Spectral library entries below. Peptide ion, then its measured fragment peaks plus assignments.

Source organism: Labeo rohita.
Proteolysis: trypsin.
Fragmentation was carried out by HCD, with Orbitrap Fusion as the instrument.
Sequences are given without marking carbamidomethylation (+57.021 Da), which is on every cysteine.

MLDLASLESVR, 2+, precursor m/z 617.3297
104.052; 168 immonium M / 115.049; 98 / 115.085; 94 / 120.079; 265
129.101; 118 / 133.042; 103 / 136.074; 146 / 143.080; 73
147.111; 109 / 158.055; 188 / 171.112; 74 / 172.113; 196
173.471; 902 / 173.488; 158 / 175.117; 229 y1+ / 201.121; 162 int(SL)
211.105; 75 / 215.137; 75 / 217.135; 940 a2+ / 229.117; 105 int(LD)
245.130; 234 b2+ / 248.138; 71 / 271.139; 114 / 272.037; 75
300.153; 155 int(DLA) / 360.155; 452 b3+ / 361.217; 98 y3+ / 490.255; 85 y4+
690.370; 574 y6+ / 703.353; 84 / 761.408; 661 y7+ / 792.376; 94
820.418; 126 / 848.423; 95 / 849.407; 176 / 874.485; 484 y8+
922.450; 94 / 959.541; 136 / 989.515; 1000 y9+ / 1102.590; 95 y10+
Reliability: very high, 99%

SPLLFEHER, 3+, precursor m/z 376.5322
102.054; 187 immonium E / 110.070; 572 immonium H / 120.080; 1000 immonium F / 129.101; 432
130.085; 243 / 136.074; 702 / 147.112; 394 / 155.080; 142
157.096; 206 a2+ / 157.132; 660 / 158.091; 108 y1-NH3+ / 173.091; 173
173.464; 272 / 173.483; 173 / 175.118; 799 y1+ / 183.148; 241 int(PL-CO)
185.127; 107 / 187.142; 168 / 199.179; 352 int(LL-CO) / 201.122; 106
211.142; 117 int(PL) / 215.137; 123 / 227.173; 112 int(LL) / 233.163; 219
249.096; 120 int(EH-H2O) / 260.195; 222 / 267.108; 258 int(EH) / 288.201; 161
304.160; 115 y2+ / 359.167; 139 y5++ / 380.191; 198 / 397.251; 118
415.708; 135 y6++ / 441.217; 255 y3+ / 508.283; 114 / 526.294; 177
570.260; 294 y4+ / 637.336; 163 / 717.326; 544 y5+ / 830.409; 205 y6+
Reliability: very high, 99%